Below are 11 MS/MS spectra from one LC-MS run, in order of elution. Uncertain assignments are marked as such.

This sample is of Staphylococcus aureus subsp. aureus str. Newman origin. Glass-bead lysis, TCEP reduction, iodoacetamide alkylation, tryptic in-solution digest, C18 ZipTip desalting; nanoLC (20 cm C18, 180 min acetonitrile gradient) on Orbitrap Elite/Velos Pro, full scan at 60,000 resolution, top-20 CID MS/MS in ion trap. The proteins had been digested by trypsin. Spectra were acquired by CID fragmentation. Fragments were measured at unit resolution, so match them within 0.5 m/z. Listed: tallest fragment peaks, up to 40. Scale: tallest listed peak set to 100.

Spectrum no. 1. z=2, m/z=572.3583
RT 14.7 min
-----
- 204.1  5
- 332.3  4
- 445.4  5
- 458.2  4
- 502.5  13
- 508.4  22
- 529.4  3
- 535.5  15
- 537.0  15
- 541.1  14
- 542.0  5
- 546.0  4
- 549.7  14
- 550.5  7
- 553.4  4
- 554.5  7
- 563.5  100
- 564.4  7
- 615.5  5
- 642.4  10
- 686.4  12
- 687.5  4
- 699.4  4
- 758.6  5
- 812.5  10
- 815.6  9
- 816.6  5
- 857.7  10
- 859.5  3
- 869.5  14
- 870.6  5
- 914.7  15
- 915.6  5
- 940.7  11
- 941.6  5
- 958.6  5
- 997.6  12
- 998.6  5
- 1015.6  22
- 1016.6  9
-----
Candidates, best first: no confident match
Neutral mass: 1142.702 Da

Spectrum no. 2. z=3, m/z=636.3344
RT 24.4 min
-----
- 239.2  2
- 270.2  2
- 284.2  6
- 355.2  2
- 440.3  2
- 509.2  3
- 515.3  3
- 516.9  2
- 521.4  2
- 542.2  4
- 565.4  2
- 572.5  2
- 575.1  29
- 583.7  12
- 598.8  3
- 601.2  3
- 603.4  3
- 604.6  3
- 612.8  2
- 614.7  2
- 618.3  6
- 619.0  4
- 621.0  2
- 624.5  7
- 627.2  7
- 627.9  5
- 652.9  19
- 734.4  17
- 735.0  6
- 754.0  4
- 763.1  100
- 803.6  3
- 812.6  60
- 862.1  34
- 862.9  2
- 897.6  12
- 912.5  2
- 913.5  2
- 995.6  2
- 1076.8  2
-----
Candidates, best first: {"IAVVGYGSQGH[Carbamidomethyl]AHAQNLK": "weak", "IAVVGYGSQGHAH[Carbamidomethyl]AQNLK": "very weak"}
Localization is not certain.
Neutral mass: 1905.981 Da
Fragment annotation (top candidate): 516.9: y9++; 624.5: y11++; 652.9: y12++; 734.4: y13++; 763.1: y14++; 812.6: y15++; 542.2: y15+++; 862.1: y16++; 575.1: y16+++; 897.6: y17++; 284.2: b3; 440.3: b5; 603.4: b6; 754.0: y14-H2O++

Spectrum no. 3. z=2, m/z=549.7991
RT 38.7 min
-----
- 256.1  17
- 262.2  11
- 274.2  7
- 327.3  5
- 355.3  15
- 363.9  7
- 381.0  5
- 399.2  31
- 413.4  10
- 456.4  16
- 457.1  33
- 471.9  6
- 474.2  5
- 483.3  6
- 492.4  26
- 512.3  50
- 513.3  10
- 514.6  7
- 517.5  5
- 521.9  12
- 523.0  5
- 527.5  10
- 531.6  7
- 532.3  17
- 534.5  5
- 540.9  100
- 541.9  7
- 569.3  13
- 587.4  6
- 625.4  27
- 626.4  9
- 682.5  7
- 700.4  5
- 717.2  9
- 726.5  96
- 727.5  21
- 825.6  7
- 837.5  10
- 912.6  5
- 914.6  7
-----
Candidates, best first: {"N[Deamidated]ASVTILHSR": "very strong"}
Modifications: deamidation on N1
Bonds covered: 8 of 9
Protein: Bifunctional protein FolD (folD, A6QFS2)
Neutral mass: 1097.584 Da
Order not shown by the fragments: S9-R10
Fragment annotation: 262.2: y2; 399.2: y3; 512.3: y4; 625.4: y5; 726.5: y6; 363.9: y6++; 825.6: y7; 413.4: y7++; 912.6: y8; 457.1: y8++; 492.4: y9++; 274.2: b3; 474.2: b5; 587.4: b6; 700.4: b7; 837.5: b8; 483.3: y9-H2O++; 256.1: b3-H2O; 355.3: b4-H2O; 569.3: b6-H2O; 682.5: b7-H2O; 540.9: p-H2O++; 513.3: y4 M+1; 626.4: y5 M+1; 727.5: y6 M+1

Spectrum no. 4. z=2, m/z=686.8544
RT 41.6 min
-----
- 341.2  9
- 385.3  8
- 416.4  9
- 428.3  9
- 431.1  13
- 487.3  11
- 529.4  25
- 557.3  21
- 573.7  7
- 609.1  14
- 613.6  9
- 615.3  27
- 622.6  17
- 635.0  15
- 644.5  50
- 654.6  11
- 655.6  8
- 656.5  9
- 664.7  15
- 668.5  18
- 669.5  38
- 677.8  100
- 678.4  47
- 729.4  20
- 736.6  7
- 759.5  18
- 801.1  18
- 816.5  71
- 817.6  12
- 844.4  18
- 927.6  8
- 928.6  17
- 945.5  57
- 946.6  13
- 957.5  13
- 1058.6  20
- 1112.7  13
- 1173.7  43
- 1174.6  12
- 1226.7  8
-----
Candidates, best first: {"AKDIEGN[Deamidated]DIQLR": "very strong"}
Modifications: deamidation on N7
Bonds covered: 8 of 11
Neutral mass: 1371.694 Da
Order not shown by the fragments: A1-K2, Q10-R12
Fragment annotation: 416.4: y3; 529.4: y4; 644.5: y5; 759.5: y6; 816.5: y7; 945.5: y8; 1058.6: y9; 1173.7: y10; 428.3: b4; 557.3: b5; 729.4: b7; 844.4: b8; 957.5: b9; 927.6: y8-H2O; 928.6: y8-NH3; 677.8: p-H2O++; 817.6: y7 M+1; 946.6: y8 M+1; 1174.6: y10 M+1

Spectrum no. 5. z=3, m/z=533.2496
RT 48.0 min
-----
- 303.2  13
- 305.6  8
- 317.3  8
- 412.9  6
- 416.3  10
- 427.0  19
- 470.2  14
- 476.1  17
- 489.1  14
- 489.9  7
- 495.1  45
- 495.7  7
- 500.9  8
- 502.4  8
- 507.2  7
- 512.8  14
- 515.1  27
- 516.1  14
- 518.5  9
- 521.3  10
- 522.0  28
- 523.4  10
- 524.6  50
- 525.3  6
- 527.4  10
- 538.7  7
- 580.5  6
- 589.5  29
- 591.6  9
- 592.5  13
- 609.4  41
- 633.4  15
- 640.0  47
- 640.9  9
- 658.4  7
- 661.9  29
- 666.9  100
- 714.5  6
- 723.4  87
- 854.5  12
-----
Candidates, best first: no peptide assigned
Neutral mass: 1596.727 Da

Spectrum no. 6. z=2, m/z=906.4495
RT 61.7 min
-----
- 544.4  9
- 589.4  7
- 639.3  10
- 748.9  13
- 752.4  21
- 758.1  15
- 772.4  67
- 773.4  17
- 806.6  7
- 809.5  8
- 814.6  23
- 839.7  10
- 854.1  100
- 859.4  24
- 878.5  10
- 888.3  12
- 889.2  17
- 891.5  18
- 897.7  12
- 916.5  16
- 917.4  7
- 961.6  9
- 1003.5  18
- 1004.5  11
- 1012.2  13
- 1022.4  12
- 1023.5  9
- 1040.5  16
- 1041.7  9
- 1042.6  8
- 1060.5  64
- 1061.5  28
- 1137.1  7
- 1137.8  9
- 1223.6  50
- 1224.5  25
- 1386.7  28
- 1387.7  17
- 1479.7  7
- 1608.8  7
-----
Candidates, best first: {"IAIQYYGSGSPENVEK[Carbamidomethyl]": "very weak", "IAIQYYGSGSPENVE[Carbamidomethyl]K": "very weak", "IAIQYYGSGSPE[Carbamidomethyl]NVEK": "very weak"}
Localization is not certain.
Neutral mass: 1810.884 Da
Fragment annotation (top candidate): 772.4: y6; 859.4: y7; 916.5: y8; 1003.5: y9; 1060.5: y10; 1223.6: y11; 1386.7: y12; 758.1: y13++; 814.6: y14++; 589.4: b5; 752.4: b6; 809.5: b7; 1040.5: b10; 1479.7: b14; 1608.8: b15; 748.9: y13-H2O++; 878.5: b8-H2O; 897.7: p-H2O++; 773.4: y6 M+1; 917.4: y8 M+1; 1004.5: y9 M+1; 1041.7: b10 M+1; 1061.5: y10 M+1; 1224.5: y11 M+1; 1387.7: y12 M+1

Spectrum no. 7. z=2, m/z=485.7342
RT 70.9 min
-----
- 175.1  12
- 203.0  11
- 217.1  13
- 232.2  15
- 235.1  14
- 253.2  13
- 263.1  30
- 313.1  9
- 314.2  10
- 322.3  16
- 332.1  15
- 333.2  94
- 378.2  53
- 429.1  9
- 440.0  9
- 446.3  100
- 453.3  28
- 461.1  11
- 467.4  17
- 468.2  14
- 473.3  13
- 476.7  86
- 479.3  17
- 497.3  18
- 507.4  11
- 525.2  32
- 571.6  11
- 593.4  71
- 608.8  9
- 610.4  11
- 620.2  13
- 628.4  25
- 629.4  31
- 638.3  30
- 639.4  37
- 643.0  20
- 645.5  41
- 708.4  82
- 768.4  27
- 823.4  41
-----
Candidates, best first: {"FN[Deamidated]DFITGR": "very strong"}
Modifications: deamidation on N2
Bonds covered: 7 of 7
Protein: 6,7-dimethyl-8-ribityllumazine synthase (ribH, A6QHU9)
Neutral mass: 969.454 Da
Order not shown by the fragments: none
Fragment annotation: 175.1: y1; 232.2: y2; 333.2: y3; 446.3: y4; 593.4: y5; 708.4: y6; 823.4: y7; 263.1: b2; 378.2: b3; 525.2: b4; 638.3: b5; 620.2: b5-H2O; 235.1: a2; 610.4: a5; 768.4: a7; 476.7: p-H2O++

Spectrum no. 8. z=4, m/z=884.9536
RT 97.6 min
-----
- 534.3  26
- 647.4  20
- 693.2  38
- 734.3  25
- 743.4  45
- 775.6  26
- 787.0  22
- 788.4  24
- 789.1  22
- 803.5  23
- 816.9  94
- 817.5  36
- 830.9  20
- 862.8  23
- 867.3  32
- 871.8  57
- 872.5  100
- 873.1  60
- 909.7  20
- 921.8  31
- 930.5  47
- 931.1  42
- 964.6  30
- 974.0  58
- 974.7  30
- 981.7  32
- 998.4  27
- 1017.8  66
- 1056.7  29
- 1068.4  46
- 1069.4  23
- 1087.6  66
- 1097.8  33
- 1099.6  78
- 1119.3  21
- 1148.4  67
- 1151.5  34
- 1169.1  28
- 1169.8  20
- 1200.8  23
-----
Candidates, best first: {"[Carbamidomethyl]-ALEYLKPGASITTTSSVQGYNPSPILHDYAASK": "very weak"}
Neutral mass: 3535.785 Da
Fragment annotation: 788.4: y14++; 930.5: y17++; 974.0: y18++; 1068.4: y20++; 1099.6: y31+++; 534.3: b4; 647.4: b5; 775.6: b6; 872.5: b7; 1087.6: b10; 1200.8: b11; 981.7: b19++; 1017.8: y19++ or y9

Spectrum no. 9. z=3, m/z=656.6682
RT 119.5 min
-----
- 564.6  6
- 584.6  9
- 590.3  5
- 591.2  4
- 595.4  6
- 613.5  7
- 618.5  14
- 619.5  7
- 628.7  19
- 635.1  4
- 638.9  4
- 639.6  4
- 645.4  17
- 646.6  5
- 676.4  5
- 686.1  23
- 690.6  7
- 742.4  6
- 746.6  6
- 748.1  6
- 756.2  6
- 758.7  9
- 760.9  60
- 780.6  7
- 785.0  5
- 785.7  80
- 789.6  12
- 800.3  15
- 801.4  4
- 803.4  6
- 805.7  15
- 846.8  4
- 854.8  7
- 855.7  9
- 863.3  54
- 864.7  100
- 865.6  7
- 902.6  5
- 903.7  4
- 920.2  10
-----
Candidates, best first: {"DKN[Deamidated]DDIVHQILTEGLEK": "moderate", "DKNDDIVHQ[Deamidated]ILTEGLEK": "very weak"}
Localization is not certain.
Protein: Uncharacterized hydrolase SAV2581 (SAV2581, Q99R57)
Neutral mass: 1966.983 Da
Fragment annotation (top candidate): 676.4: y6; 789.6: y7; 584.6: y10++; 748.1: y13++; 805.7: y14++; 863.3: y15++; 618.5: y16+++

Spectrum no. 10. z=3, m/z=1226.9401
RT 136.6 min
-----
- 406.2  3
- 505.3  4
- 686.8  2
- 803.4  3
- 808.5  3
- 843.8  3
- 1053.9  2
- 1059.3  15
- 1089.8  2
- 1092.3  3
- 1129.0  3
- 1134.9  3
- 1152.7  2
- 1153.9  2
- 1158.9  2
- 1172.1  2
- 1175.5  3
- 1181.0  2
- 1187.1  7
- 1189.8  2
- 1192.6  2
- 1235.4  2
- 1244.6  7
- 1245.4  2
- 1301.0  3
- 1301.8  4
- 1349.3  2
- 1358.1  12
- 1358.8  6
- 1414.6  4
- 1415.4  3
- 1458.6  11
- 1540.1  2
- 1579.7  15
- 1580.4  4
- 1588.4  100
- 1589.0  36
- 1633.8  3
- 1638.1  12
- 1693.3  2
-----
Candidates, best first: {"NYQVPYSINLNGTSTNILSNLSFSN[Deamidated]KPWTNYK": "weak", "NYQVPYSINLNGTSTNILSN[Deamidated]LSFSNKPWTNYK": "very weak", "NYQVPYSINLNGTSTNILSNLSFSNKPWTN[Deamidated]YK": "very weak", "NYQVPYSINLNGTSTN[Deamidated]ILSNLSFSNKPWTNYK": "very weak"}
Localization is not certain.
Neutral mass: 3677.798 Da
Fragment annotation (top candidate): 808.5: y6; 1158.9: y20++; 1187.1: y21++; 1244.6: y22++; 1301.0: y23++; 1358.1: y24++; 1414.6: y25++; 1059.3: y28+++; 1134.9: y30+++; 406.2: b3; 505.3: b4; 1192.6: b10; 1579.7: y28-NH3++; 1175.5: b10-NH3

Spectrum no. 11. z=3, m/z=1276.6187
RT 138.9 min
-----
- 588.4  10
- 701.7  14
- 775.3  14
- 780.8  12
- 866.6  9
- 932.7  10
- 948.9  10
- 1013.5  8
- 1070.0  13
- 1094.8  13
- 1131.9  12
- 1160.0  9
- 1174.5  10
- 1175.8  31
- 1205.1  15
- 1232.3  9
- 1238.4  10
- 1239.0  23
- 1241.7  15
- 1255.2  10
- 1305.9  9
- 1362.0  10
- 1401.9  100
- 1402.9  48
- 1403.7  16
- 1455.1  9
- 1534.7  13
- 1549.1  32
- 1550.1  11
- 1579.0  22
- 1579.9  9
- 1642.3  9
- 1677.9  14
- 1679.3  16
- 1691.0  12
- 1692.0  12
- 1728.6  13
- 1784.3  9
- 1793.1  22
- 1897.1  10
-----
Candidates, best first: {"DTGTGDTLC[Carbamidomethyl]GEKNDIILESMEFPEPVIH[Carbamidomethyl]LSVEPK": "very weak", "DTGTGDTLC[Carbamidomethyl]GEKNDIILESMEFPEPVIHLSVE[Carbamidomethyl]PK": "very weak"}
Localization is not certain.
Neutral mass: 3826.834 Da
Fragment annotation (top candidate): 866.6: y7; 1175.8: y10; 588.4: y10++; 1401.9: y12; 701.7: y12++; 1549.1: y13; 775.3: y13++; 1677.9: y14; 948.9: y16++; 1013.5: y17++; 1070.0: y18++; 1534.7: y26++; 1094.8: y28+++; 1691.0: b16; 1579.0: b28++; 1728.6: b31++; 1793.1: b32++; 1402.9: y12 M+1; 1550.1: y13 M+1; 1692.0: b16 M+1